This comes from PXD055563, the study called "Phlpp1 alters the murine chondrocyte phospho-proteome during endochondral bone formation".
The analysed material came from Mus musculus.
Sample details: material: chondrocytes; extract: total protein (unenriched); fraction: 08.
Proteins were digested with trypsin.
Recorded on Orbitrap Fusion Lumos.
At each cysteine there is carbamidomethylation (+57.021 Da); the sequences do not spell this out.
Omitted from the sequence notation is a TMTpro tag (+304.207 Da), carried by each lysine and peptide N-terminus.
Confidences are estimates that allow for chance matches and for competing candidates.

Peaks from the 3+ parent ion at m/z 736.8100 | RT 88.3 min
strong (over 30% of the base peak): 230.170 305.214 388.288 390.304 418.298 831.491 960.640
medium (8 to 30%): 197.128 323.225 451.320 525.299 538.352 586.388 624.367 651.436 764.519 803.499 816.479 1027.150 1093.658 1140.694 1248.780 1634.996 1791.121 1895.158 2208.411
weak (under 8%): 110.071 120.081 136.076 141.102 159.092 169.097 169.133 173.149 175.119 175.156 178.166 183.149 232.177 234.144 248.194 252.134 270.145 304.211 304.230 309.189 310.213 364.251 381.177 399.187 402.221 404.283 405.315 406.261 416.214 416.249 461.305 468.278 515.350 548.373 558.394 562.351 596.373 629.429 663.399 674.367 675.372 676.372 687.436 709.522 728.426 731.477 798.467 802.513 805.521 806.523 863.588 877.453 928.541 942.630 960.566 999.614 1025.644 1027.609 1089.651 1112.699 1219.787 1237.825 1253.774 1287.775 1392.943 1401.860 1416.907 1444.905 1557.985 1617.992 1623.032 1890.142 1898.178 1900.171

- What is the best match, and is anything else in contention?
  LPATEKPVLLSK (confidence 0.99)

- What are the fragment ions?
  451.320  y(1) +K
538.352  y(2) +S
651.436  y(3) +L
764.519  y(4) +L
863.588  y(5) +V
960.640  y(6) +P
1392.943  y(7) +K
1623.032  y(9) +TE
1791.121  y(11) +PA
418.298  b(1) +L
515.350  b(2) +P
586.388  b(3) +A
687.436  b(4) +T
816.479  b(5) +E
1248.780  b(6) +K
1444.905  b(8) +PV
1557.985  b(9) +L
942.630  y(6)-H2O
803.499  y(9)-NH3 2+
798.467  b(5)-H2O
390.304  a(1)
558.394  a(3)
1416.907  a(8)
2208.411  p
141.102  internal-PA-CO
169.097  internal-PA
169.133  internal-PV-CO
197.128  internal-PV
252.134  internal-PAT-H2O
270.145  internal-PAT
310.213  internal-PVL
399.187  internal-PATE
562.351  internal-EK
629.429  internal-KPV
663.399  internal-TEK
831.491  internal-PATEK
928.541  internal-PATEKP
305.214  intact tag

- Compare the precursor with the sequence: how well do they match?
  The error is +0.3 ppm relative to the theoretical m/z of 736.8098.